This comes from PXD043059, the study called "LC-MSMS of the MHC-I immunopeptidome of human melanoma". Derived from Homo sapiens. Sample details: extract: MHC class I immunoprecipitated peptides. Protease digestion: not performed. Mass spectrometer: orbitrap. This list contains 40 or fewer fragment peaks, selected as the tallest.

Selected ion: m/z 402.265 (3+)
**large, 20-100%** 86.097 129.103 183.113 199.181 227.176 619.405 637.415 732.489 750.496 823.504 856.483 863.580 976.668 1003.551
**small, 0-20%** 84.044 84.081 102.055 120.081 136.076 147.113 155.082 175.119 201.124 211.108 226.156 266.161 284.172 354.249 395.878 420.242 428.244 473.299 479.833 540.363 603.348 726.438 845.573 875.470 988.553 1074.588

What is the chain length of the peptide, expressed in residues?
Its length is 10 residues.

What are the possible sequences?
EVIILPKKHK
How sure: near certain
Close rivals: none

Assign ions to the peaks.
* 147.113 = y_1
* 284.172 = y_2
* 540.363 = y_4
* 637.415 = y_5
* 750.496 = y_6
* 863.580 = y_7
* 976.668 = y_8
* 129.103 = y_1-H2O
* 266.161 = y_2-H2O
* 211.108 = b_2-H2O
* 102.055 = a_1
* 201.124 = a_2
* 199.181 = int. II-CO
* 226.156 = int. PK
* 227.176 = int. II
* 354.249 = int. PKK
* 84.044 = E-H2O immonium
* 84.081 = K-NH3 immonium
* 86.097 = L/I immonium

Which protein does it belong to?
H/ACA ribonucleoprotein complex subunit DKC1 (DKC1, O60832), residues 5 to 14.